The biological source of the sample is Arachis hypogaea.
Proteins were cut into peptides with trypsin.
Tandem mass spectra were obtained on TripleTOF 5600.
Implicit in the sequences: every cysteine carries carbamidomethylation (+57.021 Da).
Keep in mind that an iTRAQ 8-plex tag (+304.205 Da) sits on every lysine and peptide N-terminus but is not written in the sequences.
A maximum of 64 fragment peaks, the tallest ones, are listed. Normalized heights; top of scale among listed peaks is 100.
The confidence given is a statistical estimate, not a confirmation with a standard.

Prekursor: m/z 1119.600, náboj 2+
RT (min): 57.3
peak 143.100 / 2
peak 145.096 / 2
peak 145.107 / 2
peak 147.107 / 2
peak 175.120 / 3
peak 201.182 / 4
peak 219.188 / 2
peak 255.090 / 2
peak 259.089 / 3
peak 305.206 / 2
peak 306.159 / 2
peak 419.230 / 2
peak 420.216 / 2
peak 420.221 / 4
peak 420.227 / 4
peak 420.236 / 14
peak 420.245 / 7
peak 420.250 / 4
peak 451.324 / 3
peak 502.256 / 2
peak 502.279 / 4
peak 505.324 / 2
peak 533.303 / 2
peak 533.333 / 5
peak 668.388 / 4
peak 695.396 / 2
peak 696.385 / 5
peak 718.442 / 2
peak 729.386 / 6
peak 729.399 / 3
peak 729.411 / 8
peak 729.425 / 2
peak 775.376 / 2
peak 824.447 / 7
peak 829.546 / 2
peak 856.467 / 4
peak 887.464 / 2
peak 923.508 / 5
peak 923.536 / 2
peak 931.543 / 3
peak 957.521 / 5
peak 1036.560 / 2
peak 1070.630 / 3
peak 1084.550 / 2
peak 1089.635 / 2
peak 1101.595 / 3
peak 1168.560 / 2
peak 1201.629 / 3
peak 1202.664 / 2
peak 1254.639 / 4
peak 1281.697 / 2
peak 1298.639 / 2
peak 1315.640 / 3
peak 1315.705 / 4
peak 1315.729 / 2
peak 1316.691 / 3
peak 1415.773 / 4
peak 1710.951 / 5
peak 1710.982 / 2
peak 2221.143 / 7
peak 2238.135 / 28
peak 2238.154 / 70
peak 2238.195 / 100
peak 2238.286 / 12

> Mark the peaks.
175.120 (y1), 306.159 (y2), 502.279 (y4), 729.411 (y6), 957.521 (y8), 1201.629 (y10), 1315.705 (y11), 420.236 (b1), 533.333 (b2), 696.385 (b3), 824.447 (b4), 923.508 (b5), 1281.697 (b8), 1298.639 (y11-NH3), 505.324 (a2), 668.388 (a3), 2238.195 (precursor)

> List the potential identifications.
- DLYQVNMILDNLPVMR (high, 99%)